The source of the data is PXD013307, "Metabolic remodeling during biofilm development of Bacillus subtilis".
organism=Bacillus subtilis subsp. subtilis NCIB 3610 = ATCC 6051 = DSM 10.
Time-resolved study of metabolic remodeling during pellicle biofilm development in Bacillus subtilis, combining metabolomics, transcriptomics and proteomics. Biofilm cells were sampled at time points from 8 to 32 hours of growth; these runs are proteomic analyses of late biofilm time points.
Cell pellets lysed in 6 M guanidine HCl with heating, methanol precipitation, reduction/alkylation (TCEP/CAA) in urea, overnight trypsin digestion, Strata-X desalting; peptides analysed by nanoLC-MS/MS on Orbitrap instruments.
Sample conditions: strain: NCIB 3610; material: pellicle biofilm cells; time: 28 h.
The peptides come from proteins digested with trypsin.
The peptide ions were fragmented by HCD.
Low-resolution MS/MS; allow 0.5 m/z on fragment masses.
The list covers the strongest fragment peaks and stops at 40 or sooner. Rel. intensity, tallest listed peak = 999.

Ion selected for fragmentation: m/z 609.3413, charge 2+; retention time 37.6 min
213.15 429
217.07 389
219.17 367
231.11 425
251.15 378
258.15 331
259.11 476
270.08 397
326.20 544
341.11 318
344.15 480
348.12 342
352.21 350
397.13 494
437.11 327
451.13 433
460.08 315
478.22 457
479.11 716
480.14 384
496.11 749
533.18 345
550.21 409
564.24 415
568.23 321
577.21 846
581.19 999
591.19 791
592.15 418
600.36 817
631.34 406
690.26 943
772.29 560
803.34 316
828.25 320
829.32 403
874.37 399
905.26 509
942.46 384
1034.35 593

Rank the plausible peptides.
ETIAILGATGSGK (99%)

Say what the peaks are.
231.11 -> b2, 344.15 -> b3, 348.12 -> y4, 397.13 -> b4-H2O, 577.21 -> y7, 600.36 -> parent-H2O++, 690.26 -> y8, 803.34 -> y9, 874.37 -> y10

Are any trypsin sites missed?
No.

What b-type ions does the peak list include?
b2 and b3.

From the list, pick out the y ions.
y4, y7, y8, y9 and y10.

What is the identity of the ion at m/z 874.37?
The signal at m/z 874.37 is annotated y10: the last 10 residues (AILGATGSGK), charge 1+.